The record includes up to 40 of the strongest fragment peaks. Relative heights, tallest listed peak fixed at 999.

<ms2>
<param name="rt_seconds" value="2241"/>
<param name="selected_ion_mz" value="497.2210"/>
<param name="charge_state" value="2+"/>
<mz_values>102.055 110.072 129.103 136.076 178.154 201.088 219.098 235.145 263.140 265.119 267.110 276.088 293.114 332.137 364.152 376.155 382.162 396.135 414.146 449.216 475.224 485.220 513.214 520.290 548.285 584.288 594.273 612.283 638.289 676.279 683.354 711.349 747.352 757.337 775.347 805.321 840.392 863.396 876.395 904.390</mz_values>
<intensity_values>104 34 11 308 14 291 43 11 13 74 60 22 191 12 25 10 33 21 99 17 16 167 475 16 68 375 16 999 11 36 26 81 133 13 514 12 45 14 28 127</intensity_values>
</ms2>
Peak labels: E immonium = 102.055, H immonium = 110.072, Y immonium = 136.076, y2-H2O = 201.088, y2 = 219.098, int VY-CO = 235.145, int VY = 263.140, int YE-CO = 265.119, b2 = 267.110, int YE = 293.114, y3-H2O = 364.152, int EM[Oxidation]V = 376.155, y3 = 382.162, b3-H2O = 396.135, b3 = 414.146, b4-CH4SO = 449.216, int EM[Oxidation]VV = 475.224, a4 = 485.220, b4 = 513.214, b5-CH4SO = 548.285, a5 = 584.288, b5-H2O = 594.273, b5 = 612.283, b6-CH4SO = 711.349, a6 = 747.352, b6-H2O = 757.337, b6 = 775.347, b7-CH4SO = 840.392, a7 = 876.395, b7 = 904.390
Shortlist:
  HEM[Oxidation]VVYEA - 99%
PTMs: oxidation on M3 | Molecular formula: C43H64N10O15S | Monoisotopic mass: 992.4273 Da | Matched intensity: 96% | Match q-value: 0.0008 | Source protein: Coatomer subunit gamma-1 (COPG1, Q9Y678) | Residues: 263-270

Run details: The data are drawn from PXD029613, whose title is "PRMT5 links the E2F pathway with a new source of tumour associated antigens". The analysed material came from Homo sapiens. Immunopeptidomics of HLA class I peptides from HCT116 colon cancer cells treated with the PRMT5 inhibitor T1-44 or DMSO vehicle. The aim is to find retained-intron-derived peptides presented on MHC class I after PRMT5 inhibition. Sample details: strain: HCT116; material: colon cancer cells. A protease was not used on the sample before the peptides were measured. Analysis was carried out on Orbitrap Fusion Lumos.